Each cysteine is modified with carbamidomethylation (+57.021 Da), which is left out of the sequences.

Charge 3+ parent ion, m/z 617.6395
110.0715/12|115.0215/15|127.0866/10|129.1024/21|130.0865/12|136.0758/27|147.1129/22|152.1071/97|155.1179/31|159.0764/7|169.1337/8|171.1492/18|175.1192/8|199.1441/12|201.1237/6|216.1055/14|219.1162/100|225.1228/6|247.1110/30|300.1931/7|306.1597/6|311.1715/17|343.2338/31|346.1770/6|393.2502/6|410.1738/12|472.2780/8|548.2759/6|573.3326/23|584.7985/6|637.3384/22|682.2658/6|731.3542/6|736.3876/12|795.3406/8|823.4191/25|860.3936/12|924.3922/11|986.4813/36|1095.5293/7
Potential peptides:
1. VVM[Oxidation]TGPSK[Crotonyl]DNTPM[Oxidation]FVK, probability 0.90
Chemical formula: C81H131N19O26S2; Theoretical neutral mass: 1849.8954 Da; Precursor error: +0.7 ppm; Bonds covered: 5 of 15; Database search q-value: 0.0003; Species: Escherichia coli
Annotation:
m/z 129.1024: y1-H2O
m/z 130.0865: y1-NH3
m/z 147.1129: y1
m/z 171.1492: a2
m/z 199.1441: b2
m/z 346.1770: b3
m/z 393.2502: y3
m/z 637.3384: y5

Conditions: Sample origin: Escherichia coli. Conditions of this sample: material: whole-cell protein; genotype: wild type; extract: crotonyl-lysine peptide enrichment. The digest was prepared with trypsin. Instrument = Q Exactive; fragmentation = HCD.